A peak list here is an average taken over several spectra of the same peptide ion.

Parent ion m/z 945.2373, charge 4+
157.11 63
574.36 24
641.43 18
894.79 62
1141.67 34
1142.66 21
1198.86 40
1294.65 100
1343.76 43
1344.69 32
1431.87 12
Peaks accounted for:
574.36	y5
1294.65	y13
1431.87	y14
894.79	y17 2+
1198.86	y33 3+
1141.67	b11
1343.76	b13
157.11	a2
1142.66	b11 iso1
1344.69	b13 iso1
Assignment: ALDDAFKPLGISDWNSIFWVAHPGGPAILDQVEAK
Estimated confidence: low, 60%
Other possibilities: another sequence or form (low, 40%)

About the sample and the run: The sample comes from Zea mays. Fragmentation type: HCD. Low-resolution MS/MS; allow 0.5 m/z on fragment masses.